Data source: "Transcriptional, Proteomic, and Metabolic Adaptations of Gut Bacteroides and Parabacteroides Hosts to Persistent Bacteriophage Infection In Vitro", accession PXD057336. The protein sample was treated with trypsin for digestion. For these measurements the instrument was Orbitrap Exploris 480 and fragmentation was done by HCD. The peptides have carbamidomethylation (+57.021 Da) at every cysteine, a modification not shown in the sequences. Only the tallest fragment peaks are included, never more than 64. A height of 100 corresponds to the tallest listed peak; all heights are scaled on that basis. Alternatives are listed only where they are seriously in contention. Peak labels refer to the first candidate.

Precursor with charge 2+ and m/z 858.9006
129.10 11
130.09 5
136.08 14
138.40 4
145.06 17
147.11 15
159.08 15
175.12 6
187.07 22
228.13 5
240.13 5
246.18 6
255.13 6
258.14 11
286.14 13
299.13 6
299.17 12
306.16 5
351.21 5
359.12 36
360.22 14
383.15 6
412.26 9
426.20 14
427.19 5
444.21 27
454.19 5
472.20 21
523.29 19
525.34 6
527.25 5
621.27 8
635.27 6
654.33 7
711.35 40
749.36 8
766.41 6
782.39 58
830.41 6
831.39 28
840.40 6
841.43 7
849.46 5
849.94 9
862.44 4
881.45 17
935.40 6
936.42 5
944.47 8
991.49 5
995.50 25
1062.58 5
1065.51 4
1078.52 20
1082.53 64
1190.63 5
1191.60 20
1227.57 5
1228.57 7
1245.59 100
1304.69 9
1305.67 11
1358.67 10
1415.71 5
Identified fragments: [(147.11, "y1 +K"), (246.18, "y2 +V"), (360.22, "y3 +N"), (523.29, "y4 +Y"), (654.33, "y5 +M"), (711.35, "y6 +G"), (782.39, "y7 +A"), (881.45, "y8 +V"), (995.50, "y9 +N"), (1082.53, "y10 +S"), (1245.59, "y11 +Y"), (1358.67, "y12 +I"), (187.07, "b2 +DA"), (359.12, "b4 +N[+0.9840]G"), (472.20, "b5 +I"), (635.27, "b6 +Y"), (129.10, "y1-H2O"), (130.09, "y1-NH3"), (1065.51, "y10-NH3"), (1228.57, "y11-NH3"), (454.19, "b5-H2O"), (159.08, "a2"), (444.21, "a5"), (228.13, "int(VAG)"), (286.14, "int(N[+0.9840]GI)"), (136.08, "imm Y")]
Best hit: DAN[+0.9840]GIYSNVAGMYNVK
Conf.: 98%
Formula: C74H113N19O26S
Monoisotopic mass: 1715.7825 Da
Precursor error: +2.4 ppm
Share of listed intensity explained: 64%
Backbone bonds with an ion: 13 of 15
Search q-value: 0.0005
Neutral mass: 1715.787 Da